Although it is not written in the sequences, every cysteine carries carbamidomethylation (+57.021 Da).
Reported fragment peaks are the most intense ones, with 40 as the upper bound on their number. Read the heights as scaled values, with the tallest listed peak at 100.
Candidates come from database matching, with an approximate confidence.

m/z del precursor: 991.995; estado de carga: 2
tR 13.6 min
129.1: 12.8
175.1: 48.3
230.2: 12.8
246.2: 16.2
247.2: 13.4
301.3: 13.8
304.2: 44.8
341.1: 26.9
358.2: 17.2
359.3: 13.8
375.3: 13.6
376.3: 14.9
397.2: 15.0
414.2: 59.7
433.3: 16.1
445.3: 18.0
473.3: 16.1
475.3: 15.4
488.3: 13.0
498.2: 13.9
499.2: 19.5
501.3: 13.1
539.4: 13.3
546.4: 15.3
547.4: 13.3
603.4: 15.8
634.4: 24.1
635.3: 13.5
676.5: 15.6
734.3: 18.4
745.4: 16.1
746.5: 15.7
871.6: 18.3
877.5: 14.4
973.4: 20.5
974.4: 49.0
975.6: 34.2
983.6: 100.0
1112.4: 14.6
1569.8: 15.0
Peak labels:
ion	m/z
b4	414.2
y1	175.1
y8	871.6
y4	473.3
y14	1569.8
b4-17	397.2
b10	1112.4
b5	501.3
a1	129.1
Rank 1: RAADSCHVSQPTLSGQIR
Estimated probability: 90%
Other candidates: none in contention
Modified residues: only the fixed ones | Chemical formula: C80H135N29O28S | Bonds covered: 5 of 17 | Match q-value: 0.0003 | Source protein: Hydrogen peroxide-inducible genes activator (oxyR, P0ACQ6) | Organism: Escherichia coli | Measured neutral mass: 1981.975 Da | Order not fixed by the main ion series: R1-D4, C6-Q10, P11-S14, G15-I17

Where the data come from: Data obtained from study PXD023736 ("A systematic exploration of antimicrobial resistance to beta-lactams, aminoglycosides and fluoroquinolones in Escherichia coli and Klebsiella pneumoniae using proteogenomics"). The sample originates from Escherichia coli. Recorded for this sample: material: cell pellet; medium: Mueller-Hinton II broth; time: overnight culture. Protein cleavage by trypsin. Fragmentation by HCD; spectra measured on Orbitrap Fusion Lumos. Low-resolution MS/MS; allow 0.5 m/z on fragment masses.